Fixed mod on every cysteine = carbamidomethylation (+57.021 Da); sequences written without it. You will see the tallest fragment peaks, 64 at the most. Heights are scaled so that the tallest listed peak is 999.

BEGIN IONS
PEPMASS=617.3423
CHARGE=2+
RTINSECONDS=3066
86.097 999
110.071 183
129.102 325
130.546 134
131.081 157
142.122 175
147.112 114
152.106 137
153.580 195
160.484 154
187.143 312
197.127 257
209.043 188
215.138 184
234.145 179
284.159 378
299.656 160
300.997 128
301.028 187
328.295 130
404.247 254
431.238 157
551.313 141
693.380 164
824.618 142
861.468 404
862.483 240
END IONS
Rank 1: LTSAPAAAFGLSK
Posterior probability: 0.99
Alternative assignments: none
Modified residues: none
Molecular formula: C56H92N14O17
Theoretical neutral mass: 1232.6765 Da
Bond coverage: 7 of 12
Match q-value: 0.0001
Source protein: Dihydroorotase (pyrC, A0A0K2GFT9)
Protein positions: 353-365
Ions assigned: {"86.097": "immonium L/I", "861.468": "y(9)+", "284.159": "b(3)-H2O+", "129.102": "y(1)-H2O+", "187.143": "a(2)+", "197.127": "b(2)-H2O+", "404.247": "y(4)+", "215.138": "b(2)+", "234.145": "y(2)+", "693.380": "y(7)+", "431.238": "y(9)++", "551.313": "y(5)+", "147.112": "y(1)+"}

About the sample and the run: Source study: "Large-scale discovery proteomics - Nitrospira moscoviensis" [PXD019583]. The specimen is from Nitrospira moscoviensis. Recorded for this sample: run type: fraction series; strain: M-1; genome: NZ_CP011801.1; material: cells; medium: NOB mineral salts medium with nitrite; setting: membrane bioreactor, steady state; extract: soluble protein fraction, high pH reversed-phase fractionated; fraction: high pH fraction 7. The peptides come from proteins digested with trypsin. The spectra were recorded on Q Exactive.